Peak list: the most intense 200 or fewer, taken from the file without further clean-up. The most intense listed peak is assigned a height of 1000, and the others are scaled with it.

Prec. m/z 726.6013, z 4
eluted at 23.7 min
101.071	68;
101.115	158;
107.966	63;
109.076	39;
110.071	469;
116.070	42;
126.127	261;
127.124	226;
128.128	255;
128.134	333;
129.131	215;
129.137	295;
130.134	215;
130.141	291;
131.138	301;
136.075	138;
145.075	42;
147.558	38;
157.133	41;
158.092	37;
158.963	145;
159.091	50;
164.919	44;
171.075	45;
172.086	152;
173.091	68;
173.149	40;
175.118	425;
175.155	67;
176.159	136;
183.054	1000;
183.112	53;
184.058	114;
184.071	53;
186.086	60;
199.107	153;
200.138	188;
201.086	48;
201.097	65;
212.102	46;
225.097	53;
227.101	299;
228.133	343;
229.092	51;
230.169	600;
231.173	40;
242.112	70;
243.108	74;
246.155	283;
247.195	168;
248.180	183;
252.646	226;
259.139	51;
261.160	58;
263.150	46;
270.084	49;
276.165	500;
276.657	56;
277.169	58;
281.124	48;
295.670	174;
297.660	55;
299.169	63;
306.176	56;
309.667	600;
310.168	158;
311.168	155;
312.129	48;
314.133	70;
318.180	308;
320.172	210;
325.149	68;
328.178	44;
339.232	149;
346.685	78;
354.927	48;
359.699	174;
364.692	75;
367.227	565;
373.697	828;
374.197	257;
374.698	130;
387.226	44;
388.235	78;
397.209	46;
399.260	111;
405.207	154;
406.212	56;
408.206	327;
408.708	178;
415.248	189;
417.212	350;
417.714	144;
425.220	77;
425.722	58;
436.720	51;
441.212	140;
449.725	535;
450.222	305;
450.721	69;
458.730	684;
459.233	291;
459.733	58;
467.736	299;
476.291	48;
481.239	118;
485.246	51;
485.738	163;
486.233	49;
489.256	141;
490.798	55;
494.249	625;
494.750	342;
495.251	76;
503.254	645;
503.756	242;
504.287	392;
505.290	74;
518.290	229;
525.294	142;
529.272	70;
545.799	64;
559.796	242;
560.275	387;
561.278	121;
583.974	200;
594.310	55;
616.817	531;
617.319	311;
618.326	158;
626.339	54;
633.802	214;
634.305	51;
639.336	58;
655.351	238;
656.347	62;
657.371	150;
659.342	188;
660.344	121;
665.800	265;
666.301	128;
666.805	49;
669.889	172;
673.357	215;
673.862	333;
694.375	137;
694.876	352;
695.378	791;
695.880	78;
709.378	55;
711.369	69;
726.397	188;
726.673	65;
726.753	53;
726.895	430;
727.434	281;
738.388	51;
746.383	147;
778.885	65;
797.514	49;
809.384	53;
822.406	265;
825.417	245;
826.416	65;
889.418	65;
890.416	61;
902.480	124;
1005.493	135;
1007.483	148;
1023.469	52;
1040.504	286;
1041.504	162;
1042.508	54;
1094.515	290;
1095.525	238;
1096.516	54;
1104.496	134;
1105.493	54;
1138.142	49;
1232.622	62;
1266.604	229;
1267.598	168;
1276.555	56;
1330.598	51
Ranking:
1. [TMT6plex]-HHNQSTAINLNNPESQSM[Oxidation]HLETR: 99%
Modified residues: a TMT 6/10/11-plex tag on the N-terminus and oxidation on M18; Chemical formula: C116[13C]4H192N39[15N]O42S; Calculated mass: 2902.3943 Da; Mass error: -6.3 ppm; Intensity explained: 59%; Backbone bonds with an ion: 18 of 22; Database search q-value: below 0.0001; Order not fixed by the main ion series: P13-E14, S15-Q16, S17-M18
Ion assignments:
m/z 101.07: imm Q
m/z 110.07: imm H
m/z 126.13: reporter ion
m/z 127.12: reporter ion
m/z 128.13: reporter ion
m/z 128.13: reporter ion
m/z 129.13: reporter ion
m/z 129.14: reporter ion
m/z 130.13: reporter ion
m/z 130.14: reporter ion
m/z 131.14: reporter ion
m/z 158.09: y1-NH3+
m/z 173.09: int TA
m/z 175.12: y1+
m/z 199.11: int PE-CO
m/z 200.14: int IN-CO
m/z 201.10: int NN-CO
m/z 212.10: int NP
m/z 227.10: int PE
m/z 228.13: int IN
m/z 229.09: int NN
m/z 230.17: tag ion
m/z 231.17: tag ion isotope
m/z 243.11: int NQ
m/z 252.65: b2++
m/z 259.14: y2-NH3+
m/z 276.17: y2+
m/z 277.17: y2+ isotope
m/z 299.17: int AIN
m/z 309.67: b3++
m/z 310.17: b3++ isotope
m/z 314.13: int PES
m/z 328.18: y5++
m/z 339.23: a1+
m/z 364.69: b4-H2O++
m/z 367.23: b1+
m/z 373.70: b4++
m/z 374.20: b4++ isotope
m/z 374.70: b4++ 2nd isotope
m/z 405.21: y3+
m/z 406.21: y3+ isotope
m/z 408.21: b5-H2O++
m/z 408.71: b5-H2O++ isotope
m/z 417.21: b5++
m/z 417.71: b5++ isotope
m/z 458.73: b6-H2O++
m/z 459.23: b6-H2O++ isotope
m/z 459.73: b6-H2O++ 2nd isotope
m/z 467.74: b6++
m/z 476.29: a2+
m/z 481.24: int HLET
m/z 494.25: b7-H2O++
m/z 494.75: b7-H2O++ isotope
m/z 495.25: b7-H2O++ 2nd isotope
m/z 503.25: b7++
m/z 503.76: b7++ isotope
m/z 504.29: b2+
m/z 505.29: b2+ isotope
m/z 518.29: y4+
m/z 559.80: b8++
m/z 616.82: b9++
m/z 617.32: b9++ isotope
m/z 633.80: y11-CH4SO++
m/z 634.31: y11-CH4SO++ isotope
m/z 655.35: y5+
m/z 665.80: y11++
m/z 666.30: y11++ isotope
m/z 666.81: y11++ 2nd isotope
m/z 673.36: b10++
m/z 673.86: b10++ isotope
m/z 738.39: y6-CH4SO+
m/z 746.38: b4+
m/z 778.89: b12-NH3++
m/z 825.42: y7-CH4SO+
m/z 826.42: y7-CH4SO+ isotope
m/z 889.42: y7+
m/z 890.42: y7+ isotope
m/z 1005.49: b7+
m/z 1040.50: y9-CH4SO+
m/z 1041.50: y9-CH4SO+ isotope
m/z 1042.51: y9-CH4SO+ 2nd isotope
m/z 1104.50: y9+
m/z 1105.49: y9+ isotope
m/z 1232.62: b9+
m/z 1266.60: y11-CH4SO+
m/z 1267.60: y11-CH4SO+ isotope
m/z 1330.60: y11+

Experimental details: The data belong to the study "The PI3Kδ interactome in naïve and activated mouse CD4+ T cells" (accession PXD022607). Sample source (organism): Mus musculus. Recorded for this sample: material: CD4+ T cell blasts; extract: streptavidin affinity purification; mixed: p110δ-AviTag vs control pull-down, unstimulated vs TCR-stimulated. Protease for the digest: trypsin. MS instrument: Q Exactive Plus | fragmentation: HCD.